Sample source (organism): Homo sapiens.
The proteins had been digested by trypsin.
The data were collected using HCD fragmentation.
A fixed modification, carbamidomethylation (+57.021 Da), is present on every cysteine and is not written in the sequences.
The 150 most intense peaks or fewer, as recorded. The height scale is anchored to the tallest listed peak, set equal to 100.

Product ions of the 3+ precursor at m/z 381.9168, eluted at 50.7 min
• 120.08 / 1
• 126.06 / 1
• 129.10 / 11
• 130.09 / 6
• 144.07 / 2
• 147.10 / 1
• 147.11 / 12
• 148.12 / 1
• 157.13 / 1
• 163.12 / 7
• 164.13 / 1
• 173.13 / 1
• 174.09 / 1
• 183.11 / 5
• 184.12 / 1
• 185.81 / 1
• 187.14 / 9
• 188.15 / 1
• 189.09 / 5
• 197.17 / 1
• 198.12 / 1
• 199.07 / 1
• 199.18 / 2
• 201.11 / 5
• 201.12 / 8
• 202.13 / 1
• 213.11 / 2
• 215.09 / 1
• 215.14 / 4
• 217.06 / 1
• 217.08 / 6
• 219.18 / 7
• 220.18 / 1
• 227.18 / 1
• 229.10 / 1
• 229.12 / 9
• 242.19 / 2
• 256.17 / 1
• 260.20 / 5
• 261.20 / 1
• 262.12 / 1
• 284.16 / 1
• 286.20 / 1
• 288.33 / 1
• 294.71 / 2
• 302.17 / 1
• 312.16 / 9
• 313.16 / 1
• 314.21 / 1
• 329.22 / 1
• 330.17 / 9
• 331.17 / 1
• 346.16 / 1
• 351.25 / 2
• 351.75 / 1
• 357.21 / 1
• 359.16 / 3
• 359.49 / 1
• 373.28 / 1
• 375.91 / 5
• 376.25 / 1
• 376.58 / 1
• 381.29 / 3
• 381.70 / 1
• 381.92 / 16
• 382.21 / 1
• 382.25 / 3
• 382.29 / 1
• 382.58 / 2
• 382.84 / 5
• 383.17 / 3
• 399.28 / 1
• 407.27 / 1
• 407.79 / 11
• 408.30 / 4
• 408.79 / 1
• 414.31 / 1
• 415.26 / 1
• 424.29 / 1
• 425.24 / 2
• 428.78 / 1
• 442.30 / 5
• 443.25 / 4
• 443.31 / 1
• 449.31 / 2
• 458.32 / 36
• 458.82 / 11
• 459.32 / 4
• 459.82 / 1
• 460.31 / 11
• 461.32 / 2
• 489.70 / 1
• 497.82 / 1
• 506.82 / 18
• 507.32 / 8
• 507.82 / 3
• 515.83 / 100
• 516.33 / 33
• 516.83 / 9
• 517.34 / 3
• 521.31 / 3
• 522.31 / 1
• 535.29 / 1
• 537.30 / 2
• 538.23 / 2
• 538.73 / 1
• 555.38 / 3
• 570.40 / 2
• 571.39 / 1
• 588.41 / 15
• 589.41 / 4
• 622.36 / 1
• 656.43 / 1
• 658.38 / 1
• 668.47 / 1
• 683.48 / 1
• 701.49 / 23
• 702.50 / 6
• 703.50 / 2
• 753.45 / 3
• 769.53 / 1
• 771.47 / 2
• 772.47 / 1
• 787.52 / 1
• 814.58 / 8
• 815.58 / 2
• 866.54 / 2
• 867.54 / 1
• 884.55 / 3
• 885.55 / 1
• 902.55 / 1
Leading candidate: LDTLIKSLLK
Match confidence: 99%
Other contenders: none in contention
Molecular formula: C53H98N12O15
Calculated monoisotopic mass: 1142.7275 Da
Source protein: Ankyrin repeat and MYND domain-containing protein 2 (ANKMY2, Q8IV38)
Taxon: Homo sapiens
Measured neutral mass: 1142.729 Da
Explained peaks: 129.10: y1-H2O, 130.09: y1-NH3, 147.11: y1, 148.12: y1 iso1, 187.14: y3++, 189.09: int DT-CO, 199.07: int DT-H2O, 199.18: int LI-CO, 201.12: a2, 202.13: a2 iso1, 215.14: int TL, 217.08: int DT, 227.18: int LI, 229.12: b2, 242.19: y2-H2O, 260.20: y2, 261.20: y2 iso1, 286.20: y5-NH3++, 294.71: y5++, 302.17: a3, 312.16: b3-H2O, 313.16: b3-H2O iso1, 314.21: int SLL, 329.22: int IKS, 330.17: b3, 331.17: b3 iso1, 351.25: y6++, 351.75: y6++ iso1, 373.28: y3, 375.91: p-H2O+++, 376.25: p-H2O+++ iso1, 376.58: p-H2O+++ iso2, 381.92: p+++, 382.25: p+++ iso1, 382.58: p+++ iso2, 399.28: y7-NH3++, 407.79: y7++, 408.30: y7++ iso1, 408.79: y7++ iso2, 415.26: a4, 425.24: b4-H2O, 442.30: y4-H2O, 443.25: b4, 443.31: y4-H2O iso1, 449.31: y8-H2O++, 458.32: y8++, 458.82: y8++ iso1, 459.32: y8++ iso2, 459.82: y8++ iso3, 460.31: y4, 461.32: y4 iso1, 506.82: y9-H2O++, 507.32: y9-H2O++ iso1, 507.82: y9-H2O++ iso2, 515.83: y9++, 516.33: y9++ iso1, 516.83: y9++ iso2, 517.34: y9++ iso3, 570.40: y5-H2O, 588.41: y5, 589.41: y5 iso1, 701.49: y6, 702.50: y6 iso1, 703.50: y6 iso2, 753.45: b7-H2O, 771.47: b7, 772.47: b7 iso1, 814.58: y7, 815.58: y7 iso1, 866.54: b8-H2O, 867.54: b8-H2O iso1, 884.55: b8, 885.55: b8 iso1